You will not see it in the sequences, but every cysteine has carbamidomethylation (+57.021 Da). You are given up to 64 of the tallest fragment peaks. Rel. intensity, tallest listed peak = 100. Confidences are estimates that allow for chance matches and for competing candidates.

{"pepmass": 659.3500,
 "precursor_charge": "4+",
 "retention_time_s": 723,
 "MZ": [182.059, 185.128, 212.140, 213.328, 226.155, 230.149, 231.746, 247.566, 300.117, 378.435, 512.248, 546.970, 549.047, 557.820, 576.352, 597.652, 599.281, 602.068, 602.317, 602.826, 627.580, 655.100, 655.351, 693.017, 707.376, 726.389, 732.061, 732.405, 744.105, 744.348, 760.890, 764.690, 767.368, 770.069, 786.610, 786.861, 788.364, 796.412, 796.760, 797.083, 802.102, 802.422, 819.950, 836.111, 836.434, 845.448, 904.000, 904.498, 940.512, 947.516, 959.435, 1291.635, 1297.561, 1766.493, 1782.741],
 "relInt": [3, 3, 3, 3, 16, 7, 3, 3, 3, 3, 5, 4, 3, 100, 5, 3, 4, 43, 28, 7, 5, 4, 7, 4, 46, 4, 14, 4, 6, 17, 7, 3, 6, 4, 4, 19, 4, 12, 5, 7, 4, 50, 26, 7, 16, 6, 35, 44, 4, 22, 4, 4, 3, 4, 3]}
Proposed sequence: KTPDGNKSPAPKPSDLRPGDVSSKR (very likely, 90%)
Modifications: none
Elemental formula: C111H188N36O38
Precursor error: -6.7 ppm
Share of listed intensity explained: 73%
Backbone bonds with an ion: 10 of 24
Organism: Homo sapiens
Measured neutral mass: 2633.371 Da
Stretches of unproven order: D4-K7, P9-A10, P11-K12, P13-D15, L16-R17, P18-D20, V21-R25
Labelled peaks: 557.820 y10(2+), 802.422 y23(3+), 707.376 y13(2+), 904.498 y17(2+) M+1, 602.068 y23(4+), 904.000 y17(2+), 602.317 y23(4+) M+1, 819.950 y15(2+), 947.516 y18(2+), 226.155 PK internal, 602.826 b12-17(2+), 836.111 y24(3+), 230.149 b2, 760.890 b15(2+), 655.351 precursor-17(4+) M+1, 845.448 y8, 512.248 PDGNK internal, 576.352 y5, 655.100 precursor-17(4+), 599.281 PDGNKS internal, 770.069 y22(3+), 546.970 y15(3+), 300.117 PSD internal, 212.140 b2-18

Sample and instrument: Sample origin: Homo sapiens. Recorded for this sample: material: saphenous vein tissue; clinical group: normal saphenous vein; extract: 0.5 M NaCl extract. Fragmentation technique: HCD.